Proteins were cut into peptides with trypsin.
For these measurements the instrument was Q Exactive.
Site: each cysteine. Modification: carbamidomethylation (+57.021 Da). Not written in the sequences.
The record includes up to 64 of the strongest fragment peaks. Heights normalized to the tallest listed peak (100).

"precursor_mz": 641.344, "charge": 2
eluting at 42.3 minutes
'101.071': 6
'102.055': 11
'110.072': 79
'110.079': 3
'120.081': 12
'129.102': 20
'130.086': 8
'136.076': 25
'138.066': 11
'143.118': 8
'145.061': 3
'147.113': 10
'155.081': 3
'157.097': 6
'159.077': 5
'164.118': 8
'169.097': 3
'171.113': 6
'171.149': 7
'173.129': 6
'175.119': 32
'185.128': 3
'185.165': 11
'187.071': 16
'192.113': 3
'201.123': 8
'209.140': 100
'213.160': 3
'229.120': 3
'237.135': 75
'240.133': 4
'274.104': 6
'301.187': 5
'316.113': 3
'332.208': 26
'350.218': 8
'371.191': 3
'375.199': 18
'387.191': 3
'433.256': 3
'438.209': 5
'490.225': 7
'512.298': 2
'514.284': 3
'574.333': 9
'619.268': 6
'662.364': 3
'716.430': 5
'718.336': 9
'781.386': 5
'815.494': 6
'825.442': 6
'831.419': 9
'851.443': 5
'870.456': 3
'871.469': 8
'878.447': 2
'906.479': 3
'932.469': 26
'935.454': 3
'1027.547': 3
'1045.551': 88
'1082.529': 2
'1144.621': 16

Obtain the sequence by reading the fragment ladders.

The precursor's neutral mass is 1280.673 Da, given m/z 641.344 and charge 2+.

y-ion series, C-terminus onward, starting at 19.018 (water plus a proton):
y1 175.119: +156.101 = R
y3 375.199: +200.080 = possibly A + E (order not shown)
y4 490.225: +115.026 = D
y5 619.268: +129.043 = E
y6 718.336: +99.068 = V
y7 831.419: +113.083 = L/I
y8 932.469: +101.050 = T
y9 1045.551: +113.082 = L/I
y10 1144.621: +99.070 = V
Spacing between the final y ion and MH+: 137.06 = H

b ladder as read from the N-terminus, with a proton (1.007) as the base:
b2 237.135: +236.128 = possibly H + V (order not shown)
b3 350.218: +113.083 = L/I

These steps get as far as HVLTLVED<200.080>R, leaving the gaps open. Any L could be I.

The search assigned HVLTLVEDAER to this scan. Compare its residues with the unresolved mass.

200.080: AE, 200.080 by calculation
Calculated mass 1280.672 Da; observed 1280.673 Da.

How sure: 99%
Matched peaks: [(175.119, "y1"), (375.199, "y3"), (490.225, "y4"), (619.268, "y5"), (718.336, "y6"), (831.419, "y7"), (932.469, "y8"), (1045.551, "y9"), (1144.621, "y10"), (237.135, "b2"), (350.218, "b3"), (1027.547, "y9-H2O"), (433.256, "b4-H2O"), (209.140, "a2"), (159.077, "int. DA-CO"), (185.165, "int. VL-CO"), (187.071, "int. DA"), (201.123, "int. VE-CO"), (213.160, "int. VL"), (229.120, "int. VE"), (316.113, "int. EDA"), (102.055, "immonium E"), (110.072, "immonium H")]